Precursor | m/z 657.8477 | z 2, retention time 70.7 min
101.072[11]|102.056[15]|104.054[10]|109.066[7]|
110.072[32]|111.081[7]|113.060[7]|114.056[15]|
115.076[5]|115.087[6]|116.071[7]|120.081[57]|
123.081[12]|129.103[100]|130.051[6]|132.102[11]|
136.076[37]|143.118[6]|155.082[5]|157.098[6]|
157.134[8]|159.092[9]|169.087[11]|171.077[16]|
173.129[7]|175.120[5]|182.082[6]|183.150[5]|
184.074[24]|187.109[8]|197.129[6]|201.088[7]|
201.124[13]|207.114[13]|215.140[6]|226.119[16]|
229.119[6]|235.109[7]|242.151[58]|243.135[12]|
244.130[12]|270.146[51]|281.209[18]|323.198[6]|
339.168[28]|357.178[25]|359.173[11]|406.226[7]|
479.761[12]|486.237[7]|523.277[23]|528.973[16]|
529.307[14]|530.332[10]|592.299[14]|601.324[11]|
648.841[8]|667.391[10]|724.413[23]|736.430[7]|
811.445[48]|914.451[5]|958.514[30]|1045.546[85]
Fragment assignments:
internal-GV-CO 129.10
y9 1045.55
a3 242.15
immonium F 120.08
b3 270.15
y7 811.45
immonium H 110.07
y8 958.51
b4-H2O 339.17
b4 357.18
y6 724.41
y9++ 523.28
b2 171.08
internal-GVS-H2O 226.12
b1 114.06
immonium E 102.06
b11++ 592.30
internal-SF-CO 207.11
internal-GVS 244.13
y2-H2O 243.14
y8++ 479.76
y1 132.10
y11++ 601.32
y4 530.33
y5 667.39
internal-VS 187.11
precursor-H2O++ 648.84
internal-SF 235.11
b5-H2O 486.24
y7++ 406.23
internal-GV 157.10
ID: (ac)-AGVSFSGHRLEL
Chance of being right: 99%
Close rivals: n/a
Modified residues: acetylation on the N-terminus
Elemental formula: C58H91N17O18
Monoisotopic mass: 1313.6728 Da
Matched intensity: 71%
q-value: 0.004
Taxon: Mus musculus

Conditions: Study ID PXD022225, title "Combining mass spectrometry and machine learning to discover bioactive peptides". The sample comes from Mus musculus. Experimental condition: material: brain; strain: C57BL/KS; genotype: Lepr db/+; health: lean control; time: age 15 weeks. No protease step here; the peptides were measured undigested. Peptide fragmentation: HCD.